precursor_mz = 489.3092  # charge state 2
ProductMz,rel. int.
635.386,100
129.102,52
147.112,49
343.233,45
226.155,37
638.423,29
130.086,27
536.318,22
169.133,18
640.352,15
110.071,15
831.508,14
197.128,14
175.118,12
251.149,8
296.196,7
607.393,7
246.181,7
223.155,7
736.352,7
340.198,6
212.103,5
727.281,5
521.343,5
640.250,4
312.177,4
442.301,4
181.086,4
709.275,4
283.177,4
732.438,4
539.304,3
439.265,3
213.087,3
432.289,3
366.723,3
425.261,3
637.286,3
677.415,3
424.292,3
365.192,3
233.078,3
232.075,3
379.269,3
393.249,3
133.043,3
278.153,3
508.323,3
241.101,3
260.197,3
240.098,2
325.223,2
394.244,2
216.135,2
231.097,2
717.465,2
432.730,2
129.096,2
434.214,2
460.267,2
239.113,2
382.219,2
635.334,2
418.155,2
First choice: GGPKPVVPVK
Probability: 99%
Modifications: none | Molecular formula: C46H80N12O11 | Monoisotopic mass: 976.6070 Da | Error: -3.2 ppm | Explained intensity: 75% | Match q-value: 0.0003 | Measured neutral mass: 976.604 Da | Order taken from the database: P5-V6
Assignments: 635.39 is b7 | 129.10 is y1-H2O | 147.11 is y1 | 343.23 is y3 | 226.16 is internal-PK | 638.42 is y6 | 130.09 is y1-NH3 | 536.32 is b6 | 169.13 is internal-PV-CO | 831.51 is b9 | 197.13 is internal-PV | 296.20 is internal-PVV | 607.39 is a7 | 246.18 is y2 | 340.20 is b4 | 212.10 is b3 | 521.34 is internal-PKPVV | 442.30 is y4 | 283.18 is internal-GPK | 732.44 is b8 | 432.29 is y8^2+ | 366.72 is b8^2+ | 424.29 is y4-H2O | 393.25 is internal-PVVP | 508.32 is a6 | 325.22 is y3-H2O

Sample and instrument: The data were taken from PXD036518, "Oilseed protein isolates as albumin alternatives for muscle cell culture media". Recorded for this sample: organism: Brassica napus; material: rapeseed protein isolate; extract: alkaline extraction, acid precipitation, soluble at pH 7.2, ultrafiltration 3 kDa. Proteins were digested with trypsin. Fragmentation by HCD; spectra measured on Orbitrap Exploris 480.